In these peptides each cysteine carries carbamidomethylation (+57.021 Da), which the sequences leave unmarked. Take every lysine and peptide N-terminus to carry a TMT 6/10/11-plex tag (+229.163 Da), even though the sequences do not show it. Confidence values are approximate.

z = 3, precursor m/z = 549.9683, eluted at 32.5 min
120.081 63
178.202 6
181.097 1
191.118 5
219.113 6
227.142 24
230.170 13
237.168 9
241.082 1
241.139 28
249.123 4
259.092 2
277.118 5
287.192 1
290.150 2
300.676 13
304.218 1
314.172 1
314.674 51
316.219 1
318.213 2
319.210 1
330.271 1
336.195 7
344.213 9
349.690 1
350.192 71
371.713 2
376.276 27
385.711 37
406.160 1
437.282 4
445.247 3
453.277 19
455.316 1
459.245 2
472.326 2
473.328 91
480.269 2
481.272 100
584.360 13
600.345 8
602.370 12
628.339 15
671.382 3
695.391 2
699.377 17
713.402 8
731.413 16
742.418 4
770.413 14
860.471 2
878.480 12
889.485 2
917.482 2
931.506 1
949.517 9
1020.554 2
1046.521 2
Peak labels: 481.272 [b3], 473.328 [y2], 350.192 [b5++], 120.081 [imm F], 314.674 [b4++], 385.711 [b6++], 241.139 [b3++], 376.276 [y1], 453.277 [a3], 699.377 [b5], 731.413 [y4], 628.339 [b4], 770.413 [b6], 230.170 [intact tag], 584.360 [y3-H2O], 878.480 [y5], 602.370 [y3], 344.213 [b2], 237.168 [y2++], 949.517 [y6], 713.402 [y4-H2O], 600.345 [a4], 219.113 [internal FA], 277.118 [internal FE], 191.118 [internal FA-CO], 249.123 [internal FE-CO], 742.418 [a6], 671.382 [a5], 1046.521 [b8], 259.092 [internal EE], 917.482 [b7], 1020.554 [y7], 459.245 [b7++], 889.485 [a7], 290.150 [internal FAA], 860.471 [y5-H2O], 241.082 [internal EE-H2O], 406.160 [internal FEE], 287.192 [b1], 931.506 [y6-H2O], 316.219 [a2], 455.316 [y2-H2O]
Ranked matches:
1) GGHFAAFEEPK	confident, 99%
Mods: only the fixed ones | Chemical formula: C71[13C]8H116N16[15N]2O20 | Share of listed intensity explained: 90% | Cleavages seen: 10 of 10 | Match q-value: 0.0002

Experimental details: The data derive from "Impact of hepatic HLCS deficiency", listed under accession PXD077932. The sample analysed here came from Mus musculus. Liver lysed in 8 M urea/TEAB, digested with LysC and trypsin, TMT 10-plex labelled, basic pH reverse-phase fractionation into 24 fractions, each run 2 h on Easy nLC 1200 with Orbitrap Fusion Lumos, HCD MS2. Proteins were subjected to digestion with trypsin. The mass spectrometer used was Orbitrap Fusion Lumos, with HCD as the fragmentation method.